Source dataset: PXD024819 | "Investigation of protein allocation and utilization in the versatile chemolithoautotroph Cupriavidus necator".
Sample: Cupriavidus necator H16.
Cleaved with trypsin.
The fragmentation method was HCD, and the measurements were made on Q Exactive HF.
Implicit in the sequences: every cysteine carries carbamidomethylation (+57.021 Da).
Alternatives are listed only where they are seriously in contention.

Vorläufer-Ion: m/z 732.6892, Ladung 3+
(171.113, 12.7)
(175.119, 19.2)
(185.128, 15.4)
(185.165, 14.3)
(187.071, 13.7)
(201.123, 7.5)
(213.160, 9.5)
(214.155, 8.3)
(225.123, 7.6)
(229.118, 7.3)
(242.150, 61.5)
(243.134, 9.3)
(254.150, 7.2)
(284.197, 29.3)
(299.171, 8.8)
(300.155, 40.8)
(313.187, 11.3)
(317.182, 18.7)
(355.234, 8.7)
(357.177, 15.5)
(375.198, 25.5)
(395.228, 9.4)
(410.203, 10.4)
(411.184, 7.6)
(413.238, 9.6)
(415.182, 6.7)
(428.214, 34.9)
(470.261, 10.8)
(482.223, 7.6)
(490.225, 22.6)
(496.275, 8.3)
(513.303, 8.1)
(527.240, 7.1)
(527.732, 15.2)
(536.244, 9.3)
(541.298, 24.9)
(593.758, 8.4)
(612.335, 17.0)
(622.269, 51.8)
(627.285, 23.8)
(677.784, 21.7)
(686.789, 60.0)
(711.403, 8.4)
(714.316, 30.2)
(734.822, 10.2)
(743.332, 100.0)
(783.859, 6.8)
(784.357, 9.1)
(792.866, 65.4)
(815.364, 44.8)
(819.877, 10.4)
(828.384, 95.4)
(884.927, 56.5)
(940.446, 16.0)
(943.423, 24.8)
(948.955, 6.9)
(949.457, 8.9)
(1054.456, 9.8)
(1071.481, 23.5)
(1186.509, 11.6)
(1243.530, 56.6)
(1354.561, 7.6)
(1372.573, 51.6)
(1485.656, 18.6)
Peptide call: ADLQLAVIEGDQQTSHDAER
How sure: firm, 99%
Close rivals: n/a
Modifications: none | Calculated mass: 2195.0455 Da | Precursor mass error: +0.1 ppm | Matched intensity: 96% | Bonds covered: 17 of 19 | Organism: Cupriavidus necator | Neutral mass: 2195.046 Da | Order taken from the database: A1-D2, A18-E19
Identified fragments:
mz,ion
175.119,y1+
375.198,y3+
490.225,y4+
627.285,y5+
714.316,y6+
815.364,y7+
943.423,y8+
1071.481,y9+
536.244,y9++
1186.509,y10+
593.758,y10++
1243.530,y11+
622.269,y11++
1372.573,y12+
686.789,y12++
1485.656,y13+
743.332,y13++
792.866,y14++
828.384,y15++
884.927,y16++
948.955,y17++
187.071,b2+
300.155,b3+
428.214,b4+
541.298,b5+
612.335,b6+
711.403,b7+
1054.456,y9-NH3+
527.240,y9-H2O++
527.732,y9-NH3++
1354.561,y12-H2O+
677.784,y12-H2O++
734.822,y13-NH3++
783.859,y14-H2O++
784.357,y14-NH3++
819.877,y15-NH3++
940.446,y17-NH3++
410.203,b4-H2O+
411.184,b4-NH3+
513.303,a5+
171.113,int AV
185.128,int LA
185.165,int VI-CO
201.123,int DL-CO
213.160,int VI
214.155,int LQ-CO
225.123,int IE-H2O
229.118,int DL
242.150,int LQ
243.134,int IE
284.197,int LAV
313.187,int QLA
355.234,int LQL
357.177,int DLQ
413.238,int AVIE
415.182,int IEGD
470.261,int DLQL
949.457,y17++ iso1